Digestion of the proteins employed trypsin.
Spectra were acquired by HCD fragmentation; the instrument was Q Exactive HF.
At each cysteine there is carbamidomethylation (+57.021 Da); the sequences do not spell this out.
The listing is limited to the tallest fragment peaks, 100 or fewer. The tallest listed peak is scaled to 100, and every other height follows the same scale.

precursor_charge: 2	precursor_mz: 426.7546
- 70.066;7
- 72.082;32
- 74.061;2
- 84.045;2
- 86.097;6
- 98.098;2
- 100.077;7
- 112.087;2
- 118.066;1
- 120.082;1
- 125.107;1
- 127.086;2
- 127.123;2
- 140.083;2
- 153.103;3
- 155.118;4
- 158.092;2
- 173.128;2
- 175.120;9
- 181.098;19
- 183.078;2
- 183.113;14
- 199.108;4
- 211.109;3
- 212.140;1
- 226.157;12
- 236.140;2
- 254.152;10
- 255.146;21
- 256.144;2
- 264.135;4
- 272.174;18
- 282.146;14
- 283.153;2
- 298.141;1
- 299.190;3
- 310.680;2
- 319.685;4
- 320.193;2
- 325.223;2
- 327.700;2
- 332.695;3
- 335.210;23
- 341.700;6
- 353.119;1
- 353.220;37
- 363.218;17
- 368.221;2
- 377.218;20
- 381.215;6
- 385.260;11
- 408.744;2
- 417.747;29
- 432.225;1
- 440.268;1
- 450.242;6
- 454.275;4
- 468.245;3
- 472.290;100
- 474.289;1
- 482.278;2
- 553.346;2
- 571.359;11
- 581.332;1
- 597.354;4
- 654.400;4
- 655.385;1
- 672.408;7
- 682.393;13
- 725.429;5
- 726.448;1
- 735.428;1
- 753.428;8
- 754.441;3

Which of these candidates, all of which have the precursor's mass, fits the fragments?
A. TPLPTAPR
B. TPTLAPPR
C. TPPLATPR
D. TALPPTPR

Option B.

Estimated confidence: 95%
Peak assignments: Imm-P 70.07 | a_1 74.06 | Imm-L/I 86.10 | Imm-R-NH3 112.09 | y_1-NH3 158.09 | y_1 175.12 | b_2-H2O 181.10 | b_2 199.11 | y_2-NH3 255.15 | y_2 272.17 | b_3-H2O 282.15 | y_6++ 327.70 | prec-H2O++ 417.75 | y_4 440.27 | y_5 553.35 | b_6 581.33 | y_6 654.40